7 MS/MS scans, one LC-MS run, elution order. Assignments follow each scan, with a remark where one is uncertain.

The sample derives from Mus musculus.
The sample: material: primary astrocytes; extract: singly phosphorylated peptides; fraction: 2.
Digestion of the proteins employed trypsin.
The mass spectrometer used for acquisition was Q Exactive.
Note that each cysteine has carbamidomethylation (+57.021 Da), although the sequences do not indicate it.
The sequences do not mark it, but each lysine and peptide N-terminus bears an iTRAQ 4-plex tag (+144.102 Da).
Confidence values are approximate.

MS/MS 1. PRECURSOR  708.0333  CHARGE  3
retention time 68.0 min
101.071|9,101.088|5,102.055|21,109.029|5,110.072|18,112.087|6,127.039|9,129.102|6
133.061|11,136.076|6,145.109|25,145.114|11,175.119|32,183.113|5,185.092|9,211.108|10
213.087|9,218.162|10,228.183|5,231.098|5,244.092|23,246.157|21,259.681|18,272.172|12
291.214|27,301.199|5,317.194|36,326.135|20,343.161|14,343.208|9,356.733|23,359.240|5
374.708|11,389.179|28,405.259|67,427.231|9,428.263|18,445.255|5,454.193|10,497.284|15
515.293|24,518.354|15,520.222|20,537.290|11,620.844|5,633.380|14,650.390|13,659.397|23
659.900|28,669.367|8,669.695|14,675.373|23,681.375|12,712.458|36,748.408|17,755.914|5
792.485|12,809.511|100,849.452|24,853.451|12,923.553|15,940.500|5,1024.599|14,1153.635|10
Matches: {"TLS(+79.97)SPTGTETNPPKAPR": "60%", "TLSS(+79.97)PTGTETNPPKAPR": "30%"}
Measured neutral mass: 2121.078 Da
Peaks accounted for for the leading candidate: 175.119: y1 | 272.172: y2 | 343.208: y3 | 712.458: y5 | 356.733: y5 2+ | 809.511: y6 | 405.259: y6 2+ | 923.553: y7 | 1024.599: y8 | 1153.635: y9 | 246.157: b1 | 359.240: b2 | 792.485: y6-NH3 | 428.263: b3-H3PO4 | 515.293: b4-H3PO4 | 218.162: a1 | 675.373: precursor-H3PO4 3+ | 185.092: SP internal | 213.087: TE-H2O internal | 231.098: TE internal | 343.161: SPTG internal | 102.055: E immonium | 112.087: R-NH3 immonium | 145.109: cleaved tag

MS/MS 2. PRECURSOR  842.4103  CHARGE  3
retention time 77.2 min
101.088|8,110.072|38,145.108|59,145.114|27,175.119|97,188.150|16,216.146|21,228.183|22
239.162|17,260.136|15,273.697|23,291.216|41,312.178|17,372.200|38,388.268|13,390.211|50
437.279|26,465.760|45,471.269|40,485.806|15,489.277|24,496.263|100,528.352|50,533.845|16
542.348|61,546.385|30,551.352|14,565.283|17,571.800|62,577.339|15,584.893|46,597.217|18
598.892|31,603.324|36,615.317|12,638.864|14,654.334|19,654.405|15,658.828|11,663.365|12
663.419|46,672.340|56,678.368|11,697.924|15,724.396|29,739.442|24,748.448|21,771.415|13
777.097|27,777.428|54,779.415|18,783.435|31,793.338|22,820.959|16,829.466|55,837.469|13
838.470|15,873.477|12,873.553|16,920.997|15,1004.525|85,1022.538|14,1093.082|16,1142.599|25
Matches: {"ASSVNS(+79.97)PLGNKPQTLS(+79.97)PSHR": "98%"}
Theoretical neutral mass: 2524.2080 Da
Measured neutral mass: 2524.209 Da
Peaks accounted for: 175.119: y1 | 312.178: y2 | 496.263: y4 | 216.146: b1 | 390.211: b3 | 489.277: b4 | 603.324: b5 | 565.283: y5-H3PO4 | 678.368: y6-H3PO4 | 779.415: y7-H3PO4 | 1004.525: y9-H3PO4 | 638.864: y10-H3PO4 2+ | 724.396: y12-H3PO4 2+ | 829.466: y14-H3PO4 2+ | 372.200: b3-H2O | 471.269: b4-H2O | 672.340: b6-H3PO4 | 663.365: b11-H3PO4 2+ | 188.150: a1 | 654.405: PLGNK internal | 110.072: H immonium | 145.108: cleaved tag

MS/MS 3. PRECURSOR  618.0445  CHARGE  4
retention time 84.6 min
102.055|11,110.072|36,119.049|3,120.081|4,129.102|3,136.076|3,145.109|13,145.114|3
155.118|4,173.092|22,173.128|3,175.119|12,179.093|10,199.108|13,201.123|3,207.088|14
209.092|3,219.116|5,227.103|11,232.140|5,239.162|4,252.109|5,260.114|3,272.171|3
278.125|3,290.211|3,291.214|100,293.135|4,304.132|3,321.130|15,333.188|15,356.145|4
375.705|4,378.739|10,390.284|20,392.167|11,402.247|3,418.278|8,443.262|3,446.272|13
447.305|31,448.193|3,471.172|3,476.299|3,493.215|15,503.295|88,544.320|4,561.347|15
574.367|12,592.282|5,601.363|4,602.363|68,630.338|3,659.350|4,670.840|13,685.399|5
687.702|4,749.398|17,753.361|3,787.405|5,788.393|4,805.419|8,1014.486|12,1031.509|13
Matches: {"STIGVM(+15.99)VTAS(+79.97)HNPEEDNGVK": "60%", "STIGVM(+15.99)VT(+79.97)ASHNPEEDNGVK": "35%"}
Measured neutral mass: 2468.149 Da
Peaks accounted for for the leading candidate: 291.214: y1 | 390.284: y2 | 447.305: y3 | 561.347: y4 | 805.419: y6 | 1031.509: y8 | 232.140: b1 | 333.188: b2 | 446.272: b3 | 503.295: b4 | 602.363: b5 | 749.398: b6 | 544.320: y4-NH3 | 659.350: y5-NH3 | 787.405: y6-H2O | 788.393: y6-NH3 | 1014.486: y8-NH3 | 685.399: b6-CH4SO | 670.840: b12-H3PO4 2+ | 418.278: a3 | 574.367: a5 | 173.092: TA internal | 173.128: VT-CO internal | 199.108: PE-CO internal | 201.123: VT internal | 209.092: PE-H2O internal | 227.103: PE internal | 252.109: HN internal | 304.132: GVM(+15.99) internal | 356.145: PEE internal | 471.172: PEED internal | 102.055: E immonium | 110.072: H immonium | 145.109: cleaved tag

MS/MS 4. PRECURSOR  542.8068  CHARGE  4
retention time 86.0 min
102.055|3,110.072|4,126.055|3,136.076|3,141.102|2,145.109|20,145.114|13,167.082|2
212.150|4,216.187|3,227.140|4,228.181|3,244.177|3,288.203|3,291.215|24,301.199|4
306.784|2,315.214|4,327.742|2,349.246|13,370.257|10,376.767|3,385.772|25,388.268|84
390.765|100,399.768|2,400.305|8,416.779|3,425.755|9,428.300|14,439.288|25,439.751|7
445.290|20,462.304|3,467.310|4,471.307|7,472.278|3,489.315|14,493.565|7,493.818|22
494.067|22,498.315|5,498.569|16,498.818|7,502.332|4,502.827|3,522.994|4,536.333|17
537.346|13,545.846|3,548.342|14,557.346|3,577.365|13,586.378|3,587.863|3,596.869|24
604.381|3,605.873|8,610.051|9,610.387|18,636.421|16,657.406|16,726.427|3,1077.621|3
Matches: {"VAIIRT(+79.97)PPKS(+79.97)PATPK": "99%"}
Theoretical neutral mass: 2167.1897 Da
Measured neutral mass: 2167.198 Da
Peaks accounted for: 291.215: y1 | 388.268: y2 | 489.315: y3 | 657.406: y5 | 244.177: b1 | 315.214: b2 | 428.300: b3 | 349.246: b5 2+ | 439.751: b6 2+ | 370.257: y2-H2O | 471.307: y3-H2O | 726.427: y6-H3PO4 | 548.342: y8-H3PO4 2+ | 596.869: y9-H3PO4 2+ | 390.765: b6-H3PO4 2+ | 439.288: b7-H3PO4 2+ | 400.305: a3 | 467.310: PPK internal | 145.109: cleaved tag

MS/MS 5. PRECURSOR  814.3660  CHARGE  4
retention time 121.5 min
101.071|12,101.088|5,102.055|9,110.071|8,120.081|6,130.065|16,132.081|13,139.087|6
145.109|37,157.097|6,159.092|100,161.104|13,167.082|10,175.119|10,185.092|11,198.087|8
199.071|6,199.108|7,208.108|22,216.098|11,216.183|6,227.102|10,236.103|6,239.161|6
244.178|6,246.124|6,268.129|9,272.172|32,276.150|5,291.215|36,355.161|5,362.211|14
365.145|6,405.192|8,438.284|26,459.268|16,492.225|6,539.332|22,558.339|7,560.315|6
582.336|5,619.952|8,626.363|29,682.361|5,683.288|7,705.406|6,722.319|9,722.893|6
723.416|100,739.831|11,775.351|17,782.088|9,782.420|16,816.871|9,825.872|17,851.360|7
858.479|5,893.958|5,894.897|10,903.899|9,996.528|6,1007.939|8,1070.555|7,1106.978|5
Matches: {"MESTEENEDRLATSS(+79.97)PEQSWPSTFK": "75%", "MESTEENEDRLATS(+79.97)SPEQSWPSTFK": "15%", "MESTEENEDRLAT(+79.97)SSPEQSWPSTFK": "5%"}
Measured neutral mass: 3253.435 Da
Peaks accounted for for the leading candidate: 291.215: y1 | 438.284: y2 | 539.332: y3 | 626.363: y4 | 723.416: y5 | 362.211: y5 2+ | 996.528: y7 | 276.150: b1 | 405.192: b2 | 492.225: b3 | 722.319: b5 | 851.360: b6 | 683.288: b10 2+ | 739.831: b11 2+ | 775.351: b12 2+ | 825.872: b13 2+ | 705.406: y5-H2O | 816.871: b13-H2O 2+ | 903.899: b15-H3PO4 2+ | 157.097: PS-CO internal | 167.082: PS-H2O internal | 185.092: PS internal | 198.087: QS-H2O internal | 199.108: PE-CO internal | 216.098: QS internal | 227.102: PE internal | 355.161: PEQ internal | 101.071: Q immonium | 102.055: E immonium | 120.081: F immonium | 159.092: W immonium | 145.109: cleaved tag

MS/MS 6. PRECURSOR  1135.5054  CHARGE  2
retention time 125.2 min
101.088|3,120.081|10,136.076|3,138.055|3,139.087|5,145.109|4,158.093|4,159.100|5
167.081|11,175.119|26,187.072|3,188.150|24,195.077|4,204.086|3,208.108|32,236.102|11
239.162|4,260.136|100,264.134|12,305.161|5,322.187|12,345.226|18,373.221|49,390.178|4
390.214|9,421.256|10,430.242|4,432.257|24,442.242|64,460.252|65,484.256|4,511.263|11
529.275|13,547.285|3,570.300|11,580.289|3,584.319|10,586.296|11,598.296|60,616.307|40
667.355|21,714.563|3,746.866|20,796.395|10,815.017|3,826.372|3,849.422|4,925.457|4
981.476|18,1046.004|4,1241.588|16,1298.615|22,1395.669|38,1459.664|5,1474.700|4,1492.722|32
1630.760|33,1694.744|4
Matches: {"DLSSS(+79.97)PPGPYGQEM(+15.99)YVFR": "95%"}
Theoretical neutral mass: 2268.9884 Da
Measured neutral mass: 2268.996 Da
Peaks accounted for: 175.119: y1 | 322.187: y2 | 421.256: y3 | 584.319: y4 | 1459.664: y12 | 260.136: b1 | 373.221: b2 | 460.252: b3 | 547.285: b4 | 158.093: y1-NH3 | 305.161: y2-NH3 | 667.355: y5-CH4SO | 796.395: y6-CH4SO | 981.476: y8-CH4SO | 1241.588: y10-CH4SO | 1298.615: y11-CH4SO | 1395.669: y12-CH4SO | 1492.722: y13-CH4SO | 442.242: b3-H2O | 529.275: b4-H2O | 616.307: b5-H3PO4 | 345.226: a2 | 432.257: a3 | 120.081: F immonium | 136.076: Y immonium | 145.109: cleaved tag

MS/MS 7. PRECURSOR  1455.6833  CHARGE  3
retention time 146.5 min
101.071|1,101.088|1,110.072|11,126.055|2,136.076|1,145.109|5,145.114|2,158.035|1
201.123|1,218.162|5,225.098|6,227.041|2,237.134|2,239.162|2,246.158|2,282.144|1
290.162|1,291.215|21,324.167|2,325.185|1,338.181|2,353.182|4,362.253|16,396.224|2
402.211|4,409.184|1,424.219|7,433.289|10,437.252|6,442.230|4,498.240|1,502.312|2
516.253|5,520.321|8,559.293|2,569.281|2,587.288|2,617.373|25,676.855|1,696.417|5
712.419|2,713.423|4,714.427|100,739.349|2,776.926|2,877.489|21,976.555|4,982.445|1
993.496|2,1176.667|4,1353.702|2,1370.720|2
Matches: {"TSS(+79.97)NASTISGRLS(+79.97)PIMTEQDDLGDGDVHSLVYPPSAAK": "25%", "TS(+79.97)SNASTISGRLS(+79.97)PIMTEQDDLGDGDVHSLVYPPSAAK": "15%", "TSS(+79.97)NAS(+79.97)TISGRLSPIMTEQDDLGDGDVHSLVYPPSAAK": "5%", "TSS(+79.97)NASTISGRLSPIMT(+79.97)EQDDLGDGDVHSLVYPPSAAK": "5%", "anything else": "50%"}
Measured neutral mass: 4364.028 Da
Peaks accounted for for the leading candidate: 291.215: y1 | 362.253: y2 | 433.289: y3 | 520.321: y4 | 617.373: y5 | 714.427: y6 | 877.489: y7 | 976.555: y8 | 1176.667: y10 | 246.158: b1 | 502.312: y4-H2O | 696.417: y6-H2O | 402.211: b3-H3PO4 | 516.253: b4-H3PO4 | 587.288: b5-H3PO4 | 218.162: a1 | 201.123: IS internal | 225.098: HS internal | 237.134: VH internal | 282.144: PPS internal | 324.167: VHS internal | 338.181: HSL internal | 353.182: PPSA internal | 409.184: GDVH internal | 424.219: PPSAA internal | 437.252: VHSL internal | 101.071: Q immonium | 110.072: H immonium | 136.076: Y immonium | 145.109: cleaved tag